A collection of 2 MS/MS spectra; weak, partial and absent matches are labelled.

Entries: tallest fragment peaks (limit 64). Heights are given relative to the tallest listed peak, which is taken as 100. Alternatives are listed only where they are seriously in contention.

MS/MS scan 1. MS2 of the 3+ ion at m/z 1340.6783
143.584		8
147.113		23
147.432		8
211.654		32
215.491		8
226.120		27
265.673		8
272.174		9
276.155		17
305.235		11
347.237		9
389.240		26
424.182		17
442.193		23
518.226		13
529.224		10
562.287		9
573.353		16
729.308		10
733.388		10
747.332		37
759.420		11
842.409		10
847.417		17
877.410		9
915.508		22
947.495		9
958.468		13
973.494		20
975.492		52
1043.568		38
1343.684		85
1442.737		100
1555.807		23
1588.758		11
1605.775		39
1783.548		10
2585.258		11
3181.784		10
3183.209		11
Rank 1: VYGTALQNGAPYQEIPQSESFALIVGNEGAGVDAALLEK [0.90]
Chemical formula: C179H279N45O60
Source protein: 23S rRNA (guanosine(2553)-2'-O)-methyltransferase RlmP (rlmP, P94538)
Residues: 179-217
Marked peaks: 147.113 [y1+], 276.155 [y2+], 389.240 [y3+], 442.193 [int PQSE], 518.226 [int PYQE], 529.224 [int PQSES], 573.353 [y5+], 733.388 [b7+], 759.420 [y7+], 847.417 [b8+], 915.508 [y9+], 947.495 [a10+], 958.468 [b10-NH3+], 975.492 [b10+], 1043.568 [y11+], 1343.684 [y14+], 1442.737 [y15+], 1555.807 [y16+], 1588.758 [b15-NH3+], 1605.775 [b15+]

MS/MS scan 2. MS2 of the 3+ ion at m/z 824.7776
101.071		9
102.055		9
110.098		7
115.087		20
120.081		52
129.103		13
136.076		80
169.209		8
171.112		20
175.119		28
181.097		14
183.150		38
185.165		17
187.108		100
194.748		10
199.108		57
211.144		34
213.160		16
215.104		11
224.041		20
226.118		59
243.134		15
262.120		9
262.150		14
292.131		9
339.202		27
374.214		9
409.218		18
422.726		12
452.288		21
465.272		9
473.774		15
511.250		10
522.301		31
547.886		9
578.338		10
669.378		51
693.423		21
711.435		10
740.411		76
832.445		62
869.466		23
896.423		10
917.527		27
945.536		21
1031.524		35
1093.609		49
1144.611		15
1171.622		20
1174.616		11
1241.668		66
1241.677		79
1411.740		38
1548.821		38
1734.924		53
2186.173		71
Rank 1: unassigned

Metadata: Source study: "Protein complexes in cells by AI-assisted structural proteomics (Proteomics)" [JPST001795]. organism=Bacillus subtilis subsp. subtilis str. 168. Digestion protease: trypsin. Instrument for these spectra: Q Exactive.